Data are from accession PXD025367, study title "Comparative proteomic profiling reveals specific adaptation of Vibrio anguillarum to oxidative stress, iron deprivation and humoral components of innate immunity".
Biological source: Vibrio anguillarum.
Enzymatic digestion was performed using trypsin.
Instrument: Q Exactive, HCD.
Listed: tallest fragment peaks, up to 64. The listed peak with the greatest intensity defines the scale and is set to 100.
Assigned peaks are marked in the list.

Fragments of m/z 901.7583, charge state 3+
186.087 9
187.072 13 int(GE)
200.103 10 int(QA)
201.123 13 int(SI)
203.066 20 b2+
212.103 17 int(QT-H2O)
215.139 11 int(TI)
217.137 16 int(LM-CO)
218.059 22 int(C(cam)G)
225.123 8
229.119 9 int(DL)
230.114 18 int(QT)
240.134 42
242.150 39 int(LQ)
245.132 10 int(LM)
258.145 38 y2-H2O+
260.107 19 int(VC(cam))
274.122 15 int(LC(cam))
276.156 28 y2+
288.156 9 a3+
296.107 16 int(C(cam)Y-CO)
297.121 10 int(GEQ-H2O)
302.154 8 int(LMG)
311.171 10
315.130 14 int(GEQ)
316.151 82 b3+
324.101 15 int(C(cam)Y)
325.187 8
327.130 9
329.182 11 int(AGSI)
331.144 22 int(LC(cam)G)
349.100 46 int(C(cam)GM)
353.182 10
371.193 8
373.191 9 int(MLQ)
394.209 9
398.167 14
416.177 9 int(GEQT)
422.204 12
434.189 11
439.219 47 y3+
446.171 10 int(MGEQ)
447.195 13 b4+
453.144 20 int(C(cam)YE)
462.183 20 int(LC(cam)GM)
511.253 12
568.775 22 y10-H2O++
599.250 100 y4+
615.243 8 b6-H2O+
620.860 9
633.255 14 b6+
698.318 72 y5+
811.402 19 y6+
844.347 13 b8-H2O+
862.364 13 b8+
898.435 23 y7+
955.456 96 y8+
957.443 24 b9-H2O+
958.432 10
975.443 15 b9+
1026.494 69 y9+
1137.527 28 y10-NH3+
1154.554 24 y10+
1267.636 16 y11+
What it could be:
1) SDLMGEQTILC(cam)GMLQAGSIVC(cam)YEK (0.99)
Modified residues: carbamidomethylation on C11 and carbamidomethylation on C21
Calculated mass: 2702.2424 Da
Share of listed intensity explained: 87%
Protein: Ketol-acid reductoisomerase (NADP(+)) (ilvC, A0ABR9Z3U1)
Order not shown by the fragments: S1-D2, G5-E6, Q7-T8, L10-M13, E23-K24